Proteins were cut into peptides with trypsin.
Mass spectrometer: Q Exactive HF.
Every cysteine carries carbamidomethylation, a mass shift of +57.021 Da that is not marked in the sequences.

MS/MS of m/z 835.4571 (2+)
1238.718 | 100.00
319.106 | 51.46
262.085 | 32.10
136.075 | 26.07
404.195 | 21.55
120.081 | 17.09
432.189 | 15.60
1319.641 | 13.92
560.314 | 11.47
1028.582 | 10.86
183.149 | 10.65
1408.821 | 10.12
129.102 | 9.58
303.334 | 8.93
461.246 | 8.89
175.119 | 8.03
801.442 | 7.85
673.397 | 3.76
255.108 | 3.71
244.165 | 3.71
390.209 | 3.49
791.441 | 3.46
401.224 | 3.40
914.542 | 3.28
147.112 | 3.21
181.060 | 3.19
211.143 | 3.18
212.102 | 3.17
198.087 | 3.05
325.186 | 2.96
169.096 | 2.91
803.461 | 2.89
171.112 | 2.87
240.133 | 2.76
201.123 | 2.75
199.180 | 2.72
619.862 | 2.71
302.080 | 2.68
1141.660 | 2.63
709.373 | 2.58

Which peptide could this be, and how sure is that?
NM(ox)GLPINQLIVATNR (firm)

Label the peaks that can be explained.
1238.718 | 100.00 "y11"
319.106 | 51.46 "b3"
262.085 | 32.10 "b2"
136.075 | 26.07 "?"
404.195 | 21.55 "a4"
120.081 | 17.09 "?"
432.189 | 15.60 "b4"
1319.641 | 13.92 "?"
560.314 | 11.47 "y5"
1028.582 | 10.86 "y9"
183.149 | 10.65 "int LP-CO"
1408.821 | 10.12 "y13"
129.102 | 9.58 "?"
303.334 | 8.93 "?"
461.246 | 8.89 "y4"
175.119 | 8.03 "y1"
801.442 | 7.85 "?"
673.397 | 3.76 "y6"
255.108 | 3.71 "b3-CH4SO"
244.165 | 3.71 "?"
390.209 | 3.49 "y3"
791.441 | 3.46 "?"
401.224 | 3.40 "?"
914.542 | 3.28 "y8"
147.112 | 3.21 "?"
181.060 | 3.19 "?"
211.143 | 3.18 "int LP"
212.102 | 3.17 "?"
198.087 | 3.05 "b2-CH4SO"
325.186 | 2.96 "int PIN"
169.096 | 2.91 "?"
803.461 | 2.89 "precursor-CH4SO++"
171.112 | 2.87 "int GL"
240.133 | 2.76 "?"
201.123 | 2.75 "?"
199.180 | 2.72 "?"
619.862 | 2.71 "y11++"
302.080 | 2.68 "b3-NH3"
1141.660 | 2.63 "y10"
709.373 | 2.58 "?"

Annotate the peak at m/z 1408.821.
m/z: 1408.821 | Ion: y13 | Description: the last 13 residues (GLPINQLIVATNR), charge 1+